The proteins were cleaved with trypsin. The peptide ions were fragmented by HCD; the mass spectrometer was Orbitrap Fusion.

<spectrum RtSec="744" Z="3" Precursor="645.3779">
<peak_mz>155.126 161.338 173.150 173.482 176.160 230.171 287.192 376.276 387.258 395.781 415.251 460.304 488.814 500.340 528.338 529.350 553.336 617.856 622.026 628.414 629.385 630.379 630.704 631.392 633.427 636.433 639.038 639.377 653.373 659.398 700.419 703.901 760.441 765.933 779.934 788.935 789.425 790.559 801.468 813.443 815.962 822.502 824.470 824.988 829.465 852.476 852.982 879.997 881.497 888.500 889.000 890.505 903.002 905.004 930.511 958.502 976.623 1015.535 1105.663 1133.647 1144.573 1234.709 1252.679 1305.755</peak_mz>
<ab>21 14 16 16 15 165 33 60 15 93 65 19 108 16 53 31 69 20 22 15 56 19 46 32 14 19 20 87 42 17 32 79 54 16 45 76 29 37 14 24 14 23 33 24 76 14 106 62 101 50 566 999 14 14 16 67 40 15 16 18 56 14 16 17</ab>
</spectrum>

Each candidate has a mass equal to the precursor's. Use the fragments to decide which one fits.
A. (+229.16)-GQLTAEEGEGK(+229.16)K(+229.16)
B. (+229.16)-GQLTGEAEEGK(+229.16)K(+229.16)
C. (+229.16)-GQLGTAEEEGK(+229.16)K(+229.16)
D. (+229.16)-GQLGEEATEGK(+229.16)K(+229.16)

Option A, (+229.16)-GQLTAEEGEGK(+229.16)K(+229.16). Ion matches (b and y): 25 for A, 16 for B, 13 for C and 13 for D.

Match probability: 99%
Interpreted peaks: 230.171 [whole tag]; 488.814 [y5(2+)]; 395.781 [y3(2+)]; 639.377 [precursor-H2O(3+)]; 703.901 [y9(2+)]; 829.465 [b6]; 553.336 [y6(2+)]; 958.502 [b7]; 415.251 [b2]; 376.276 [y1]; 1144.573 [b9]; 629.385 [b4]; 760.441 [y10(2+)]; 528.338 [b3]; 779.934 [b11(2+)]; 653.373 [y8(2+)]; 976.623 [y5]; 790.559 [y3]; 824.470 [y11(2+)]; 287.192 [b1]; 700.419 [b5]; 617.856 [y7(2+)]; 460.304 [y4(2+)]; 1305.755 [y8]; 1105.663 [y6]; 500.340 [a3]; 930.511 [a7]; 1015.535 [b8]; 387.258 [a2]; 815.962 [y11-NH3(2+)]; 1234.709 [y7]; 801.468 [a6]